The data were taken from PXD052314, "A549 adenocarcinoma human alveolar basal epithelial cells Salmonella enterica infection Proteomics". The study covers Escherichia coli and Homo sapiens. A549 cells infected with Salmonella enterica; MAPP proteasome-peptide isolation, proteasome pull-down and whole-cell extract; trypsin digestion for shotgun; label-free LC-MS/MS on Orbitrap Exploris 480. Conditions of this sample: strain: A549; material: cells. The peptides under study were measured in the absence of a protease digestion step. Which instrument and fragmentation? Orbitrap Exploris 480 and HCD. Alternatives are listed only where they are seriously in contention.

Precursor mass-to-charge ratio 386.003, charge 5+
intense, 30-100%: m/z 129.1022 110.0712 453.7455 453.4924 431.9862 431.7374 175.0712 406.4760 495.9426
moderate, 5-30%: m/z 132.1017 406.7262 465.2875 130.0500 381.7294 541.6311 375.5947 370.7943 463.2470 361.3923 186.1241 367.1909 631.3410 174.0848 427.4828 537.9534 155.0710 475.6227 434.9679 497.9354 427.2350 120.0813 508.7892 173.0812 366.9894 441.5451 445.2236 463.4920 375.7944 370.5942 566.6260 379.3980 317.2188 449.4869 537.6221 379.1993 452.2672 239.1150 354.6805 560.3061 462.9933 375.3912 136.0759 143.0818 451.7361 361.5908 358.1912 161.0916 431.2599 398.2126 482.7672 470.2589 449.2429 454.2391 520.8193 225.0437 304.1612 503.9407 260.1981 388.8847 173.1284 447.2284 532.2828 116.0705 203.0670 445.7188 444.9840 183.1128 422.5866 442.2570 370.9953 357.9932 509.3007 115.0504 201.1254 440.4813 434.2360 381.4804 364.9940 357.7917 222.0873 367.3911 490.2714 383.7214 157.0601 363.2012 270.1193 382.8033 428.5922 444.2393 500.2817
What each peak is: 132.10 y1+ | 260.20 y2+ | 317.22 y3+ | 431.26 y4+ | 560.31 y5+ | 631.34 y6+ | 508.79 y10++ | 434.24 y12+++ | 495.94 y14+++ | 541.63 y15+++ | 203.07 b2+ | 500.28 y10-NH3++ | 175.07 a2+ | 110.07 imm(H) | 120.08 imm(F)
Top hit: DSTHGKFHGTVKAENGKL
Confidence: almost certain, 99%
Competing matches: none close
Molecular formula: C83H132N26O27
Calculated mass: 1924.9755 Da
Share of listed intensity explained: 19%
Cleavages seen: 11 of 17
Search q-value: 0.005
Protein match: Glyceraldehyde-3-phosphate dehydrogenase (GAPDH, P04406)
Observed mass: 1924.979 Da
Order not fixed by the main ion series: D1-S2, G5-K6, F7-H8, G9-K12